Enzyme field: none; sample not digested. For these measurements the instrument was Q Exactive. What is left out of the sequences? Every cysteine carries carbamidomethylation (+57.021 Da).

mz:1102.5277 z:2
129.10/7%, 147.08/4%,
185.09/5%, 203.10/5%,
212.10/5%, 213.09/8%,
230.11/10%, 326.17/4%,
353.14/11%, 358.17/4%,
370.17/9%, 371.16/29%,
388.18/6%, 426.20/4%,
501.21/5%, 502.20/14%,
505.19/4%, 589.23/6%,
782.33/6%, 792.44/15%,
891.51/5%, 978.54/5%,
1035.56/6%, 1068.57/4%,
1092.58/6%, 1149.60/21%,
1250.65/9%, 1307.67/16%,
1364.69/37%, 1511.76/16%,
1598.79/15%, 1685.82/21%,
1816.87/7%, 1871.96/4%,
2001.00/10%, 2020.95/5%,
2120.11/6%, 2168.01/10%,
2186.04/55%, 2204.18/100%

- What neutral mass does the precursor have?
  Evaluating 2 × (m/z − 1.00728) gives 2203.041 Da.

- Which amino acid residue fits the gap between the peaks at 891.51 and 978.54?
  Delta = 87.03; match: serine (S) (residue mass 87.03).

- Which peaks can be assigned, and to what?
  b2-18 (212.10), b2-17 (213.09), b2 (230.11), b4-18 (370.17), b4-17 (371.16), b4 (388.18), b5-18 (501.21), b5-17 (502.20), b6-17 (589.23), y8 (792.44), y9 (891.51), y10 (978.54), y11 (1035.56), y12 (1092.58), y13 (1149.60), y14 (1250.65), y15 (1307.67), y16 (1364.69), y17 (1511.76), y18 (1598.79), y19 (1685.82), y20 (1816.87), b23-18 (2020.95)

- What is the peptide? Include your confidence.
  1. QTSAMSSFGGTGGGSVRIGSGGVF [99%]

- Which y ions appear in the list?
  y8, y9, y10, y11, y12, y13, y14, y15, y16, y17, y18, y19 and y20.

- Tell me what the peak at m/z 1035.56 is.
  Peak at m/z 1035.56, assigned y11: the last 11 residues (GSVRIGSGGVF), charge 1+.

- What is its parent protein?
  Keratin, type I cytoskeletal 19 (Krt19, P19001), residues 8 to 31.

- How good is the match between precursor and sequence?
  Calculated m/z 1102.5237 implies an error of +3.7 ppm.